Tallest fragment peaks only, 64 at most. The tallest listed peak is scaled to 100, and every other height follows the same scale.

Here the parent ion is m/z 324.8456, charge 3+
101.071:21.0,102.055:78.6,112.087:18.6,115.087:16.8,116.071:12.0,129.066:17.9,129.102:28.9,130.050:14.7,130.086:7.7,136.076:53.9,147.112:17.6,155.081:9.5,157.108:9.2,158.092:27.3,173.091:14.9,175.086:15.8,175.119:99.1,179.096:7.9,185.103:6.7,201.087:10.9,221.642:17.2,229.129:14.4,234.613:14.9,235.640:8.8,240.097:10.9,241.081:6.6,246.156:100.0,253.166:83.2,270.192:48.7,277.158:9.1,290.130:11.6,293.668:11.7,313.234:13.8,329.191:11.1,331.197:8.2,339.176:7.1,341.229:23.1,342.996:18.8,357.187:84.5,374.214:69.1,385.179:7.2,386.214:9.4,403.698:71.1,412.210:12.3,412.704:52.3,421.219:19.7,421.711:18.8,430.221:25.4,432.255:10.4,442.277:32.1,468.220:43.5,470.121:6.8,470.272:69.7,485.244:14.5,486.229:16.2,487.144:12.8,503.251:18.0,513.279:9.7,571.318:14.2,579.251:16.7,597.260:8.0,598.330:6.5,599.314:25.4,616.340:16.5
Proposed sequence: LRAEEQAR
Confidence: 99%
Modifications: none | Chemical formula: C39H69N15O14 | Mass error: +0.1 ppm | Share of listed intensity explained: 62% | Measured neutral mass: 971.515 Da | Residues the ladder does not order: none
Ion assignments:
101.071:21.0 imm Q,102.055:78.6 imm E,112.087:18.6 imm R-NH3,115.087:16.8 unassigned,116.071:12.0 unassigned,129.066:17.9 unassigned,129.102:28.9 unassigned,130.050:14.7 unassigned,130.086:7.7 unassigned,136.076:53.9 unassigned,147.112:17.6 unassigned,155.081:9.5 unassigned,157.108:9.2 y1-H2O,158.092:27.3 y1-NH3,173.091:14.9 int AE-CO,175.086:15.8 unassigned,175.119:99.1 y1,179.096:7.9 y3-NH3++,185.103:6.7 unassigned,201.087:10.9 int AE,221.642:17.2 unassigned,229.129:14.4 y2-NH3,234.613:14.9 unassigned,235.640:8.8 b4++,240.097:10.9 unassigned,241.081:6.6 unassigned,246.156:100.0 y2,253.166:83.2 b2-NH3,270.192:48.7 b2,277.158:9.1 unassigned,290.130:11.6 unassigned,293.668:11.7 unassigned,313.234:13.8 a3,329.191:11.1 unassigned,331.197:8.2 unassigned,339.176:7.1 unassigned,341.229:23.1 b3,342.996:18.8 unassigned,357.187:84.5 y3-NH3,374.214:69.1 y3,385.179:7.2 unassigned,386.214:9.4 unassigned,403.698:71.1 unassigned,412.210:12.3 unassigned,412.704:52.3 unassigned,421.219:19.7 y7-H2O++,421.711:18.8 y7-NH3++,430.221:25.4 y7++,432.255:10.4 unassigned,442.277:32.1 a4,468.220:43.5 unassigned,470.121:6.8 unassigned,470.272:69.7 b4,485.244:14.5 y4-H2O,486.229:16.2 y4-NH3,487.144:12.8 unassigned,503.251:18.0 y4,513.279:9.7 unassigned,571.318:14.2 a5,579.251:16.7 unassigned,597.260:8.0 unassigned,598.330:6.5 unassigned,599.314:25.4 b5,616.340:16.5 unassigned

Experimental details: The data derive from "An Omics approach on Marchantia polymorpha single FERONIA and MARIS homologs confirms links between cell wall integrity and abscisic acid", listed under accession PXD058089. The sample derives from Marchantia polymorpha. Sample conditions: run type: fraction series; material: thallus with rhizoids; pooled conditions: Tak-1, Tak-2, Mpfer-1, Mpmri-1; extract: strong cation exchange fractionation; fraction: SCX fraction 8. The digest was prepared with trypsin. Recorded with HCD fragmentation (instrument: Q Exactive Plus).